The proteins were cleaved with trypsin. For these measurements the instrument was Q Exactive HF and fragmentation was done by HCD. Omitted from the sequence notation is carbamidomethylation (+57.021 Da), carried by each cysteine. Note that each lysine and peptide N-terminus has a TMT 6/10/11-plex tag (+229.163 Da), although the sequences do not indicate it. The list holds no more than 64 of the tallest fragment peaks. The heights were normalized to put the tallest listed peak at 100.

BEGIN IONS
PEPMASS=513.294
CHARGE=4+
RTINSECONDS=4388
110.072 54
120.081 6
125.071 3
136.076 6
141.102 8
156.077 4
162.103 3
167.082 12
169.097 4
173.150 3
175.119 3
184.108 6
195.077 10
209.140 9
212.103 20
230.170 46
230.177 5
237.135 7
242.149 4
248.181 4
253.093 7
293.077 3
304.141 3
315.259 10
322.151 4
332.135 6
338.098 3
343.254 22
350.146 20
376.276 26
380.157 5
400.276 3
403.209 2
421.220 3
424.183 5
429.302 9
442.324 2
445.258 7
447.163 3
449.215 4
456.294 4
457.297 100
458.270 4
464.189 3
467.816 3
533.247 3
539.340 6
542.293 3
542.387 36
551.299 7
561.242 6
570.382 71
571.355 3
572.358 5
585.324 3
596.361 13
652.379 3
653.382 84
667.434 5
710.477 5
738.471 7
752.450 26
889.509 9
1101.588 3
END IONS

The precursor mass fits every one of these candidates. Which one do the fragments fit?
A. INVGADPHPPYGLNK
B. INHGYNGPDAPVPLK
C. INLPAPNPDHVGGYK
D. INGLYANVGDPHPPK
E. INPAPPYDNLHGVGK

Choice C, INLPAPNPDHVGGYK. Matched b and y fragment ions: 3 for A, 3 for B, 14 for C, 4 for D and 3 for E.

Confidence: 99%
Assignments: 376.276 (y1) | 539.340 (y2) | 596.361 (y3) | 653.382 (y4) | 752.450 (y5) | 889.509 (y6) | 445.258 (y6++) | 1101.588 (y8) | 551.299 (y8++) | 343.254 (b1) | 457.297 (b2) | 570.382 (b3) | 667.434 (b4) | 738.471 (b5) | 542.293 (y8-H2O++) | 315.259 (a1) | 429.302 (a2) | 542.387 (a3) | 710.477 (a5) | 141.102 (internal PA-CO) | 169.097 (internal PA) | 184.108 (internal PN-CO) | 209.140 (internal HV-CO) | 212.103 (internal PN) | 237.135 (internal HV) | 253.093 (internal DH) | 350.146 (internal PDH) | 424.183 (internal PNPD) | 449.215 (internal PDHV) | 464.189 (internal NPDH) | 561.242 (internal PNPDH) | 110.072 (imm(H)) | 136.076 (imm(Y)) | 230.170 (intact tag)